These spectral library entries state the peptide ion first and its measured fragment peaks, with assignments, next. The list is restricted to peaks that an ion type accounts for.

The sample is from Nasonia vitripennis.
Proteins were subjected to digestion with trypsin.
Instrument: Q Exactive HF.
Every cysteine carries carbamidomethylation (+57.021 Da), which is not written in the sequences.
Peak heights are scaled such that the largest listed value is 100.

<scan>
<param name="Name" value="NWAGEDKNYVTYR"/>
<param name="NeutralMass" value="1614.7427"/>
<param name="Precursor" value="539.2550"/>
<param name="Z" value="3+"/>
<mz_array>136.075 159.091 175.119 273.134 284.101 301.128 439.229 622.797 649.806 658.316 701.359 815.401 1058.523</mz_array>
<intensity_array>100 26 33 60 14 17 48 38 12 68 36 50 10</intensity_array>
<assignment>"imm. Y" "imm. W" "y1" "a2" "b2-NH3" "b2" "y3" "y10^2" "y11-NH3^2" "y11^2" "y5" "y6" "y8"</assignment>
</scan>
Probability: 99%

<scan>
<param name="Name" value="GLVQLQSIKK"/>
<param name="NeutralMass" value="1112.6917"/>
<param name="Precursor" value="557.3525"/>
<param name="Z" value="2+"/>
<mz_array>84.045 84.081 86.097 101.071 129.102 130.086 143.118 147.112 171.113 270.181 275.208 472.301 716.466 821.486 844.524</mz_array>
<intensity_array>10 27 100 12 74 14 24 27 22 9 7 11 14 9 12</intensity_array>
<assignment>"imm. Q-NH3" "imm. K-NH3" "imm. L/I" "imm. Q" "y1-H2O" "y1-NH3" "a2" "y1" "b2" "b3" "y2" "y8^2" "y6" "b8-H2O" "y7"</assignment>
</scan>
Probability: 99%

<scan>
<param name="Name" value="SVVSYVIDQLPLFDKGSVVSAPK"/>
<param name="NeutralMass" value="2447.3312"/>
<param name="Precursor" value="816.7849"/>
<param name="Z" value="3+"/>
<mz_array>187.108 244.166 286.176 332.161 350.170 355.197 357.175 373.207 402.234 449.238 456.244 518.260 672.880 729.421 744.419 793.445 850.964 872.521 907.506 957.046 957.544 1038.573 1082.098 1082.592 1131.625 1134.604 1344.753</mz_array>
<intensity_array>79 40 44 15 23 17 23 11 11 10 13 22 44 10 11 9 31 11 44 24 31 21 23 33 11 12 100</intensity_array>
<assignment>"b2" "y2" "b3" "int VSY-H2O" "int VSY" "b4-H2O" "int IDQ" "b4" "y4" "int VVSY" "int VIDQ" "b5-H2O" "y13^2" "y14^2" "y8" "y15^2" "y16^2" "y9" "y17^2" "y18^2" "y18^2+i" "y19^2" "y20^2" "y20^2+i" "y21^2" "y11" "y13"</assignment>
</scan>
Probability: 99%